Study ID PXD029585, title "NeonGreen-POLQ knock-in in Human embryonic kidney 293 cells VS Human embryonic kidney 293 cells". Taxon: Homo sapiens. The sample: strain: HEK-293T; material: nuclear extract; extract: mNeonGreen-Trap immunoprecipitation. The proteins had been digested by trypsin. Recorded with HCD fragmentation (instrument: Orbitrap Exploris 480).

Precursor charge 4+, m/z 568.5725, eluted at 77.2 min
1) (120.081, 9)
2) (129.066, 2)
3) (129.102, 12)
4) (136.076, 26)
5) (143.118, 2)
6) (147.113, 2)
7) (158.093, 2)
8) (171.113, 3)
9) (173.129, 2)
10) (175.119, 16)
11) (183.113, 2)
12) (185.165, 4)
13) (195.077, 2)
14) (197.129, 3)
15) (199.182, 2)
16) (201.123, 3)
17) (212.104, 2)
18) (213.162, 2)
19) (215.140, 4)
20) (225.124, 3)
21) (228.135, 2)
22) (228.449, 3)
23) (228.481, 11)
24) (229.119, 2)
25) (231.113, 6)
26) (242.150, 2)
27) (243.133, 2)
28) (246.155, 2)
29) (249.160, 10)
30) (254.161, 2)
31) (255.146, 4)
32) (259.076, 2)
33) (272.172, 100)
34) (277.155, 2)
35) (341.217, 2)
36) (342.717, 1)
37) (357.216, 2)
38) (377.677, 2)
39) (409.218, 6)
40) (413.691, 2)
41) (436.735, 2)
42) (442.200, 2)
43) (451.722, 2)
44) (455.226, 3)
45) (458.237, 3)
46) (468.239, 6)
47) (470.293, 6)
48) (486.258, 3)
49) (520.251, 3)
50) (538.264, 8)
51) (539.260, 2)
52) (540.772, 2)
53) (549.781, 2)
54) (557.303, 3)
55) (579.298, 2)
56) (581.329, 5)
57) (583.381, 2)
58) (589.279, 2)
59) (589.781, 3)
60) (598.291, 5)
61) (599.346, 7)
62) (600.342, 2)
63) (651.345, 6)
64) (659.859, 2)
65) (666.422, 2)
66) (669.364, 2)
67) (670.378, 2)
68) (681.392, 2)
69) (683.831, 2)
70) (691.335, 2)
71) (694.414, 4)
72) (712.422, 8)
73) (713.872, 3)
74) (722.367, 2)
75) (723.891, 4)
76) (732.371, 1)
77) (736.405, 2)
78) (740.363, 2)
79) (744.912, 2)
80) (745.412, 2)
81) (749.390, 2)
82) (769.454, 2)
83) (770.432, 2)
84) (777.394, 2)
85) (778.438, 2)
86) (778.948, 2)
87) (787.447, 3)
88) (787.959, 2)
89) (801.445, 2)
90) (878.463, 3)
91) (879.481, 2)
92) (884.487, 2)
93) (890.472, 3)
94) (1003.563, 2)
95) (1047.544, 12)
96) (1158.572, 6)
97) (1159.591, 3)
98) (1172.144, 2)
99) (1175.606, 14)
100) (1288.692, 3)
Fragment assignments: y2 272.172; imm Y 136.076; y1 175.119; b6 712.422; b5 599.346; y11-NH3 2+ 651.345; b4-H2O 468.239; b5-H2O 581.329; int LV-CO 185.165; y2-NH3 255.146; y12 2+ 723.891; b6-H2O 694.414; a2 215.140; b2-H2O 225.124; y5 557.303; b4 486.258; int VA 171.113; int DI-CO 201.123; y4 458.237; y2-H2O 254.161; y11 2+ 659.859; int IKD 357.216; int IQ 242.150; int VA-CO 143.118; b12 2+ M+1 745.412; b12-NH3 2+ 736.405; b12 2+ 744.912; int LV 213.162; y6 670.378; b2 243.133; int DI 229.119; b13 2+ 801.445; y1-NH3 158.093
Peptide call: EIKDILIQYDRTLLVADPR (firm)
Chemical formula: C102H171N27O31
Monoisotopic mass: 2270.2634 Da
Precursor error: -1.1 ppm
Bonds covered: 12 of 18
Protein match: Small ribosomal subunit protein uS9 (RPS16, P62249)
Taxon: Homo sapiens